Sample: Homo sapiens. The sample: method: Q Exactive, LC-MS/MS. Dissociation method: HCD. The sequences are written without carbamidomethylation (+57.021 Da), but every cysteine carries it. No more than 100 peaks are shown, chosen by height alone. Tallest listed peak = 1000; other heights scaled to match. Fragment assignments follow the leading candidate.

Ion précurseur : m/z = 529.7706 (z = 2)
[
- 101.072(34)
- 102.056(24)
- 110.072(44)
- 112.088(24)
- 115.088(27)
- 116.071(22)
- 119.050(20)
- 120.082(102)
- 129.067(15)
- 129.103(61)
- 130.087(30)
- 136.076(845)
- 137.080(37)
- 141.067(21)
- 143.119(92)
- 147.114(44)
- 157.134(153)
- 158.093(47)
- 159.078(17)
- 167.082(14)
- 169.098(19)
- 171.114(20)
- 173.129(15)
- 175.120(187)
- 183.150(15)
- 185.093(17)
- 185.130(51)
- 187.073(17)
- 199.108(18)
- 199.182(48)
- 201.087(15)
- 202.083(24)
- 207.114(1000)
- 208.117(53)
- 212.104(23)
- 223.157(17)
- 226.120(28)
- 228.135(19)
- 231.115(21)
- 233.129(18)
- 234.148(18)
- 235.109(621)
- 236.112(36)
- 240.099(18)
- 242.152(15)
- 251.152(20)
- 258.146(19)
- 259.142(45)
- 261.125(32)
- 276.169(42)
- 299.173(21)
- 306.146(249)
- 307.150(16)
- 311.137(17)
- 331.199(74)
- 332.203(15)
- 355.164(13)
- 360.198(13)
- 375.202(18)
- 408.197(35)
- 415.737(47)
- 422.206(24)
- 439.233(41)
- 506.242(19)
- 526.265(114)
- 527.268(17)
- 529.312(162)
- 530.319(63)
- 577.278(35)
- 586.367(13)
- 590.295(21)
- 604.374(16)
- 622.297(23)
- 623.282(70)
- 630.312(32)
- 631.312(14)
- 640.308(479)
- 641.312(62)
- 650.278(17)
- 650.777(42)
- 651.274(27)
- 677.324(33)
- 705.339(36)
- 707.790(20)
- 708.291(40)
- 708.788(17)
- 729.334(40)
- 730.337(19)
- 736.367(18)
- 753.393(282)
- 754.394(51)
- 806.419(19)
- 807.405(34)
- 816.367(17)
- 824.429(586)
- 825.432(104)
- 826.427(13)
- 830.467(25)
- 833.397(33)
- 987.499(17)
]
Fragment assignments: [(112.088, "immonium R-NH3"), (136.076, "immonium Y"), (137.080, "immonium Y iso1"), (157.134, "internal-AI-CO"), (158.093, "y1-NH3"), (175.120, "y1"), (185.130, "internal-AI"), (202.083, "internal-NS"), (207.114, "a2"), (208.117, "a2 iso1"), (228.135, "internal-IN"), (235.109, "b2"), (236.112, "b2 iso1"), (259.142, "y2-NH3"), (276.169, "y2"), (299.173, "internal-AIN"), (306.146, "b3"), (307.150, "b3 iso1"), (422.206, "y3-NH3"), (439.233, "y3"), (526.265, "y4"), (527.268, "y4 iso1"), (622.297, "y5-H2O"), (623.282, "y5-NH3"), (640.308, "y5"), (641.312, "y5 iso1"), (736.367, "y6-NH3"), (753.393, "y6"), (754.394, "y6 iso1"), (806.419, "y7-H2O"), (807.405, "y7-NH3"), (824.429, "y7"), (825.432, "y7 iso1"), (987.499, "y8")]
Ranked matches:
#1 AYAINSYTR, 99%
PTMs: none
Precursor mass error: +7.0 ppm
Share of listed intensity explained: 73%
Cleavages seen: 8 of 8
Order not shown by the fragments: none